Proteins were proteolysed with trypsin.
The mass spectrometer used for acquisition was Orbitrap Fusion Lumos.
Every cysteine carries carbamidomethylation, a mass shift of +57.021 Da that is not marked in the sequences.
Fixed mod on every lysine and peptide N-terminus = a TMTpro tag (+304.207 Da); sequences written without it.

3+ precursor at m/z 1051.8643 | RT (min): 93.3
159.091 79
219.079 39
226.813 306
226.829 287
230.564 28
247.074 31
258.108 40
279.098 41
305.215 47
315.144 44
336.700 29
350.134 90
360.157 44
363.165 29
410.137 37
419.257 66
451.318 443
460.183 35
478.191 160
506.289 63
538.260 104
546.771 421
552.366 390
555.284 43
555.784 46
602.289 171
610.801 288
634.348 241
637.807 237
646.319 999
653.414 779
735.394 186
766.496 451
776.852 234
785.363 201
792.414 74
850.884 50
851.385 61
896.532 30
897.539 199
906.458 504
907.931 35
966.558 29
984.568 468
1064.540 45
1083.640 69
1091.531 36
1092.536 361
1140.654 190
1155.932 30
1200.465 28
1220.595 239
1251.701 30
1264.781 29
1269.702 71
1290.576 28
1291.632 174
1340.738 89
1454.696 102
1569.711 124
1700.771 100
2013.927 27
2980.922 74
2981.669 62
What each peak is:
  159.091 imm. W
  219.079 int(SM)
  247.074 int(DM)
  258.108 int(AEG)
  279.098 int(YD)
  305.215 intact tag
  315.144 int(WQ)
  350.134 int(AYD)
  360.157 int(DMI)
  363.165 int(QAY)
  410.137 int(YDM)
  419.257 b1
  451.318 y1
  478.191 int(QAYD)
  506.289 b2
  552.366 y2
  634.348 b3
  653.414 y3
  735.394 b4
  766.496 y4
  792.414 b5
  897.539 y5
  906.458 b6
  966.558 y6-H2O
  984.568 y6
  1064.540 a7
  1083.640 y7
  1092.536 b7
  1140.654 y8
  1220.595 b8
  1251.701 y9-H2O
  1269.702 y9
  1291.632 b9
  1340.738 y10
  1454.696 b10
  1569.711 b11
  1700.771 b12
  2013.927 b15
Hits:
1) NSQTGNWQAYDMIAEGVSMITTK - high
Monoisotopic mass: 3152.5768 Da
Error: -1.8 ppm
Bond coverage: 22 of 22
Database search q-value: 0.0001
Precursor neutral mass: 3152.571 Da
Order taken from the database: none